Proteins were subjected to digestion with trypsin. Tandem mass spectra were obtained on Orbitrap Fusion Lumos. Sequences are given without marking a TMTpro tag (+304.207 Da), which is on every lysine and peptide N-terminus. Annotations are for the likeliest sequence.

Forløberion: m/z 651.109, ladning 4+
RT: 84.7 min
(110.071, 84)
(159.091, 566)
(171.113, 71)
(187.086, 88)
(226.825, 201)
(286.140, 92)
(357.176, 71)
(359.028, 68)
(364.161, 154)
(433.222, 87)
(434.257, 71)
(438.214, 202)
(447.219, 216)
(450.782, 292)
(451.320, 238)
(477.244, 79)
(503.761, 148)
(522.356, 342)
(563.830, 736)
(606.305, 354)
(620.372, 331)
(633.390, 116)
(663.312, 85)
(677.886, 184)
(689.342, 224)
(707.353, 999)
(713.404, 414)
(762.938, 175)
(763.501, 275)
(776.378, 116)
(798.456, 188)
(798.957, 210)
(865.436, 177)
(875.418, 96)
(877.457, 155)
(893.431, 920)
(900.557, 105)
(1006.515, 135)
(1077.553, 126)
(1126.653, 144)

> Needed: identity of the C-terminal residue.
K, lysine.

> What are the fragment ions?
| m/z | ion |
|---|---|
| 451.320 | y1 +K |
| 522.356 | y2 +A |
| 763.501 | y4 +LQ |
| 900.557 | y5 +H |
| 450.782 | y5²⁺ |
| 1126.653 | y7 +PE |
| 563.830 | y7²⁺ |
| 620.372 | y8²⁺ +L |
| 677.886 | y9²⁺ +D |
| 713.404 | y10²⁺ +A |
| 762.938 | y11²⁺ +V |
| 798.456 | y12²⁺ +A |
| 434.257 | b1 +E |
| 606.305 | b3 +GD |
| 707.353 | b4 +T |
| 893.431 | b5 +W |
| 1006.515 | b6 +L |
| 1077.553 | b7 +A |
| 633.390 | y3-NH3 |
| 689.342 | b4-H2O |
| 875.418 | b5-H2O |
| 865.436 | a5 |
| 171.113 | internal AV |
| 286.140 | internal VAD |
| 357.176 | internal AVAD |
| 364.161 | internal PEH |
| 477.244 | internal LPEH |
| 110.071 | imm. H |
| 159.091 | imm. W |
| 798.957 | y12²⁺ M+1 |

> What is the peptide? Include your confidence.
1) EGDTWLAVADLPEHLQAK: 99%

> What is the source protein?
Probable cytochrome C-type biogenesis protein (Bd1606, Q6MMM1), residues 162 to 179.